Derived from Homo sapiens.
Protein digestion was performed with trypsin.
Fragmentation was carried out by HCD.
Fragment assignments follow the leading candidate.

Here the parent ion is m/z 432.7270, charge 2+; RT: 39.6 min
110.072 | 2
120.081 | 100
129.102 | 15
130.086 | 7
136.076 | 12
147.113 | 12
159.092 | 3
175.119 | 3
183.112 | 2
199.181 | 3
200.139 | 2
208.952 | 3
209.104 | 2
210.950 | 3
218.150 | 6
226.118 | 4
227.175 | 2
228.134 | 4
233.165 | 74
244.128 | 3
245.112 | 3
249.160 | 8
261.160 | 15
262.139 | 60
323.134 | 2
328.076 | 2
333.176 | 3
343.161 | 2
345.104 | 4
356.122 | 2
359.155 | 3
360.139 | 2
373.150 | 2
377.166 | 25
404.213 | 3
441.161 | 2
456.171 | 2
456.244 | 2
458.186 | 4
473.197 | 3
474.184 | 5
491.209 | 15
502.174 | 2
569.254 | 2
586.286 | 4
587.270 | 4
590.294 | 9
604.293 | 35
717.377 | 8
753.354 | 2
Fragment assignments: Imm-F = 120.081, a(2) = 233.165, y(2) = 262.139, y(5) = 604.293, y(3) = 377.166, y(1)-H2O = 129.102, b(2) = 261.160, y(4) = 491.209, y(1) = 147.113, y(6) = 717.377, y(1)-NH3 = 130.086, y(4)-NH3 = 474.184, internal NN[Deamidated]D = 345.104, internal LN = 228.134, y(5)-NH3 = 587.270, b(5)-NH3 = 586.286, internal LNN[Deamidated]D = 458.186, y(4)-H2O = 473.197, y(2)-NH3 = 245.112, y(3)-H2O = 359.155, internal LL-CO = 199.181, y(2)-H2O = 244.128, internal LN-CO = 200.139, internal LLNN[Deamidated] = 456.244, internal LL = 227.175, y(3)-NH3 = 360.139, internal LNN[Deamidated] = 343.161
Interpretation: FLLNN[Deamidated]DK (prob. 99%)
Calculated monoisotopic mass: 863.4389 Da; Precursor error: +0.7 ppm; Explained intensity: 84%; Protein match: AP-1 complex subunit gamma-1 (AP1G1, O43747); Protein positions: 316-322; Species: Homo sapiens; Precursor neutral mass: 863.439 Da